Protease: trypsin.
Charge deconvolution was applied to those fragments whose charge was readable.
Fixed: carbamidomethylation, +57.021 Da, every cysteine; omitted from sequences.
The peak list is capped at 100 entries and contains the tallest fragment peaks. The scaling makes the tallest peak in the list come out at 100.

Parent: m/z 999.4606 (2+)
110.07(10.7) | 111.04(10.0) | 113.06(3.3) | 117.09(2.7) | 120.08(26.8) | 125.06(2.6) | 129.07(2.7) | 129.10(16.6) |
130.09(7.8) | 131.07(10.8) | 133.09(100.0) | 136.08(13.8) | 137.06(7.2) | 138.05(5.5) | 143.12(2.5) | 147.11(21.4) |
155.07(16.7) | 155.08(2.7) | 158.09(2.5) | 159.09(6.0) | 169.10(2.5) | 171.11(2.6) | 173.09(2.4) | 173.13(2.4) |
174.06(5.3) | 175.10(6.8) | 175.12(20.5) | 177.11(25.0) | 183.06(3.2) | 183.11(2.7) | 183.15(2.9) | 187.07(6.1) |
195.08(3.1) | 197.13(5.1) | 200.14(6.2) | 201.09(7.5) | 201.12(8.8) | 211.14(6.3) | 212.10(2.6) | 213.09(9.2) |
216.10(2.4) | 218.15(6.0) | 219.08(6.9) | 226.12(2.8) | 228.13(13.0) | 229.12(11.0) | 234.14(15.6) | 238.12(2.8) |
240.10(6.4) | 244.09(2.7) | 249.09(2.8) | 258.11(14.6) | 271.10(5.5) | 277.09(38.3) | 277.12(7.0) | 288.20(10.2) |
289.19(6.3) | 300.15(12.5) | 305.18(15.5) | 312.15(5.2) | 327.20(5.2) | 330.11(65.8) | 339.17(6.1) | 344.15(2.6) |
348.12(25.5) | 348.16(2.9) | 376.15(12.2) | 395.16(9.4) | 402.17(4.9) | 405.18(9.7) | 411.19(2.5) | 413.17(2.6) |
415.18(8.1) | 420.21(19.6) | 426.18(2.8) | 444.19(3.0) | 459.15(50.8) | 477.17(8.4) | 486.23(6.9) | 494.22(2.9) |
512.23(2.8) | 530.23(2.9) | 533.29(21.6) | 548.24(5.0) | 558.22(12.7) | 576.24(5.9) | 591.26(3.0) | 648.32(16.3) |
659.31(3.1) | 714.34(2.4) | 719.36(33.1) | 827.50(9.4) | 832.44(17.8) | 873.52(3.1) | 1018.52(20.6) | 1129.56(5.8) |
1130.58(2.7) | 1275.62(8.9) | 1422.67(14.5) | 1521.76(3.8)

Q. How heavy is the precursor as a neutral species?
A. Subtract 1.00728 from the m/z and multiply the result by 2: 1996.907 Da.

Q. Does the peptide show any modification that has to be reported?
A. Yes, oxidation on M3.

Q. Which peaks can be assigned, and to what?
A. 120.08 [immonium F] | 129.10 [y1-H2O] | 130.09 [y1-NH3] | 147.11 [y1] | 159.09 [immonium W] | 173.09 [a2] | 187.07 [AD internal] | 201.09 [b2] | 201.12 [EV-CO internal] | 219.08 [AM[+15.9949] internal] | 229.12 [EV internal] | 234.14 [y2] | 240.10 [EQ-H2O internal] | 249.09 [M[+15.9949]E-CO internal] | 258.11 [EQ internal] | 277.09 [M[+15.9949]E internal] | 277.12 [FE internal] | 300.15 [LAD internal] | 305.18 [y3] | 330.11 [b3-H2O] | 344.15 [DLD internal] | 348.12 [b3] | 376.15 [M[+15.9949]EV internal] | 405.18 [FEQ internal] | 413.17 [b4-CH4SO] | 415.18 [ADLD internal] | 420.21 [y4] | 426.18 [EQW-H2O internal] | 444.19 [EQW internal] | 459.15 [b4-H2O] | 477.17 [b4] | 486.23 [WLAD internal] | 533.29 [y5] | 548.24 [a5] | 558.22 [b5-H2O] | 576.24 [b5] | 591.26 [FEQW internal] | 648.32 [y6] | 719.36 [y7] | 832.44 [y8] | 1018.52 [y9] | 1129.56 [y10-NH3] | 1275.62 [y11] | 1521.76 [y13]

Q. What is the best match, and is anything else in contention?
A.
#1 EAM[+15.9949]EVFEQWLADLDASK [very high, 99%]

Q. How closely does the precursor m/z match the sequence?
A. Error -1.1 ppm vs. calculated m/z 999.4617.

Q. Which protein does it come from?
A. Uncharacterized protein LOC118281004 (LOC118281004, A0A9R0F2C3, Spodoptera frugiperda), residues 63 to 79 (other genes whose proteins hold it: 2).

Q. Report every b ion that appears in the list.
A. b2, b3, b4 and b5.